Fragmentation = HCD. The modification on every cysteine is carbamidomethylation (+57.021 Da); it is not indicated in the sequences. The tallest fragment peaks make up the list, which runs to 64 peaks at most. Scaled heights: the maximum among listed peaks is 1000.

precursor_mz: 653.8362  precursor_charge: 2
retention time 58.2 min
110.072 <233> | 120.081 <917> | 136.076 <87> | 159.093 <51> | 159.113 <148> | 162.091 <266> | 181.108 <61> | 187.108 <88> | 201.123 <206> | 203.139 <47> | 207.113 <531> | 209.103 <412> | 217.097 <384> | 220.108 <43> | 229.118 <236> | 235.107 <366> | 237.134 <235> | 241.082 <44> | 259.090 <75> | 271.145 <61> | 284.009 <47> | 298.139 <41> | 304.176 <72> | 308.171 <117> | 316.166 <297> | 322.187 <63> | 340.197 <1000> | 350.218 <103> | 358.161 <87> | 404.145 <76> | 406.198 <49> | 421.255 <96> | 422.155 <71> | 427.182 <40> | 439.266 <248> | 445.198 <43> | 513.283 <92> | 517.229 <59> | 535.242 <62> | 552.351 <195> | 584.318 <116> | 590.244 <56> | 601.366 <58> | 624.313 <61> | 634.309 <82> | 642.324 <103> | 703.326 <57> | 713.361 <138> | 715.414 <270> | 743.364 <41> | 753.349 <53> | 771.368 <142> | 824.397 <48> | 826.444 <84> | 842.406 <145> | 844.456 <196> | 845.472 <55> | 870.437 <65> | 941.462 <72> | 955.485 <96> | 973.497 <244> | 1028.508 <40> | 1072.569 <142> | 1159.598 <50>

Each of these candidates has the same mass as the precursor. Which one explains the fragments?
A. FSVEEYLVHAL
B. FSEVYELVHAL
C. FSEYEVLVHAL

A, i.e. FSVEEYLVHAL. Matched b and y ions: 10 for A, 8 for B and 7 for C.

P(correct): 99%
Annotated peaks: 203.139 is y(2) | 340.197 is y(3) | 439.266 is y(4) | 552.351 is y(5) | 715.414 is y(6) | 844.456 is y(7) | 973.497 is y(8) | 1072.569 is y(9) | 1159.598 is y(10) | 235.107 is b(2) | 322.187 is y(3)-H2O | 421.255 is y(4)-H2O | 826.444 is y(7)-H2O | 955.485 is y(8)-H2O | 217.097 is b(2)-H2O | 316.166 is b(3)-H2O | 207.113 is a(2) | 159.113 is int SV-CO | 181.108 is int HA-CO | 187.108 is int SV | 201.123 is int VE-CO | 209.103 is int HA | 229.118 is int VE | 237.134 is int VH | 308.171 is int VHA | 350.218 is int LVH | 358.161 is int VEE | 404.145 is int EEY-H2O | 406.198 is int EYL | 422.155 is int EEY | 513.283 is int YLVH | 535.242 is int EEYL | 110.072 is Imm-H | 120.081 is Imm-F | 136.076 is Imm-Y